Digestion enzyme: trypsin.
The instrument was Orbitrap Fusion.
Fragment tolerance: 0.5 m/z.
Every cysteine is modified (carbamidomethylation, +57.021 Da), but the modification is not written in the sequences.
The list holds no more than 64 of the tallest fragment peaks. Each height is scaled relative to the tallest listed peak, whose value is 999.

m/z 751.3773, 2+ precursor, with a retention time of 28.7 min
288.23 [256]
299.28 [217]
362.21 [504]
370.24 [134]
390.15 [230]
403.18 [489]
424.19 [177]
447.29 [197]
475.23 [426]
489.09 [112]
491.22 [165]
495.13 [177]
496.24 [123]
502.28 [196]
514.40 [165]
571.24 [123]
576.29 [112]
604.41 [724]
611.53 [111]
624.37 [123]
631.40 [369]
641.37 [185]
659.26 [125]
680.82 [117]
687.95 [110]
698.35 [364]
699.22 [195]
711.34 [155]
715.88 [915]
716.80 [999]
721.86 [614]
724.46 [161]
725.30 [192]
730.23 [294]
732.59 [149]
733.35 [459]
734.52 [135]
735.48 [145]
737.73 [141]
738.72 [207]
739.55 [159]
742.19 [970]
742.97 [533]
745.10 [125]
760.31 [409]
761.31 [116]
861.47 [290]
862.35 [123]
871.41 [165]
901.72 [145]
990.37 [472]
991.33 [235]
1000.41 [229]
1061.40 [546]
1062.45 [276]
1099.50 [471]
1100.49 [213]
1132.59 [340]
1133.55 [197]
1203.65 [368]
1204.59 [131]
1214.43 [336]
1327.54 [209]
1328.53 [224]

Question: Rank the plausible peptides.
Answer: NALAAAETEEVDIR
Estimated probability: 99%

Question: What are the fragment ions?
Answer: y9 at 1061.40, y3 at 403.18, y8 at 990.37, b11 at 1099.50, y6 at 760.31, y5 at 631.40, y11 at 1203.65, y10 at 1132.59, b12 at 1214.43, y7 at 861.47, y9 isotope at 1062.45, y2 at 288.23, y8 isotope at 991.33, b10 at 1000.41, b3 at 299.28, b11 isotope at 1100.49, b13 at 1327.54, y10 isotope at 1133.55, y4 at 502.28, b8-17 at 725.30, b7 at 641.37, b5-17 at 424.19, b6-17 at 495.13, b9 at 871.41, b8-18 at 724.46, b4 at 370.24, y11 isotope at 1204.59, y7 isotope at 862.35, b7-17 at 624.37, y6 isotope at 761.31

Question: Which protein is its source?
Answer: Translation initiation factor IF-2 (infB, A0ABT5UM31), residues 670 to 683.

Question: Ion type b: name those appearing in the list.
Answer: b3, b4, b7, b9, b10, b11, b12 and b13.

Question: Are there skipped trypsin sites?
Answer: No missed sites.

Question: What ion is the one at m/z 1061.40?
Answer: The peak at m/z 1061.40 is the ion y9, which here means the last 9 residues (AETEEVDIR), charge 1+.